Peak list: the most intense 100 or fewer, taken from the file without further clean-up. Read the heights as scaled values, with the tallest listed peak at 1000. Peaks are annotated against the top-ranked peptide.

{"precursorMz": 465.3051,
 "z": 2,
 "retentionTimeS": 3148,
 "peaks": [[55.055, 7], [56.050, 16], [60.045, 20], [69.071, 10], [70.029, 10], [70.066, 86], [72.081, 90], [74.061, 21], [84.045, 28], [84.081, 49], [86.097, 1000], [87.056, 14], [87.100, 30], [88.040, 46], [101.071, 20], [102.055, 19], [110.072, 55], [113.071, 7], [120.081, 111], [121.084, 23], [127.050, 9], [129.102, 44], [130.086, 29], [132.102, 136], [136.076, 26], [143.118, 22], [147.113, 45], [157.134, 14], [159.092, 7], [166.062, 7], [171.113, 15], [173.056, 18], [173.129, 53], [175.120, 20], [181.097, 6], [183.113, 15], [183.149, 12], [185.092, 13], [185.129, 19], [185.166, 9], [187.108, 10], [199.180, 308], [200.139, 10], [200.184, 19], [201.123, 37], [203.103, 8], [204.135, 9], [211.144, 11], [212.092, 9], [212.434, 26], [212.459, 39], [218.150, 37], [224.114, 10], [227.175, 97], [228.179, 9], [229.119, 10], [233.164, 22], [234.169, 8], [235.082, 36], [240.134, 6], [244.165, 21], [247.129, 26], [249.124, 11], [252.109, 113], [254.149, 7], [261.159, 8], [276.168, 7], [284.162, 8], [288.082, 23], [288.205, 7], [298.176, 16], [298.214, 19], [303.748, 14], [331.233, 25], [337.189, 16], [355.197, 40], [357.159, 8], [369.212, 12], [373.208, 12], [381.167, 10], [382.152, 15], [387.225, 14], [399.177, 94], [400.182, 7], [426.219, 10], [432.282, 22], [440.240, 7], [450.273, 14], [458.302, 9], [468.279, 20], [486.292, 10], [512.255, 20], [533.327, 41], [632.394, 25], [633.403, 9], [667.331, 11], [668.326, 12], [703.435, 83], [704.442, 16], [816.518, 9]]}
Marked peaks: 72.081 imm(V), 74.061 imm(T), 84.081 imm(K-NH3), 86.097 imm(L/I), 87.100 imm(L/I) 13C, 129.102 y1-H2O, 130.086 y1-NH3, 143.118 internal-AV-CO, 147.113 y1, 157.134 internal-LA-CO, 171.113 internal-AV, 185.092 internal-TT-H2O, 185.129 internal-LA, 199.180 a2, 200.139 y2-H2O, 200.184 a2 13C, 201.123 y2-NH3, 203.103 internal-TT, 218.150 y2, 227.175 b2, 228.179 b2 13C, 298.214 b3, 331.233 y3, 373.208 internal-AVTT, 387.225 internal-TTLA, 432.282 y4, 533.327 y5, 632.394 y6, 633.403 y6 13C, 703.435 y7, 704.442 y7 13C, 816.518 y8
First choice: LLAVTTLAK
Reliability: almost certain
Runners-up: none in contention
Mods: none; Calculated monoisotopic mass: 928.5957 Da; Intensity explained: 58%; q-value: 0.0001; Protein match: 16S rRNA (cytosine(967)-C(5))-methyltransferase (FTRO_0012820, A0A3F3GX29); Protein positions: 13-21; Organism: Fructobacillus tropaeoli; Precursor neutral mass: 928.596 Da

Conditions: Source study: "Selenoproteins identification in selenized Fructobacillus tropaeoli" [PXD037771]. The sample under study is from Fructobacillus tropaeoli. The sample: strain: CRL 2034; material: cell-free extract; medium: MRSf; time: 24 h growth; extract: size-exclusion chromatography selenium peak fraction, trypsin digest. For digestion, trypsin was used. Fragmentation: HCD; instrument: Q Exactive HF.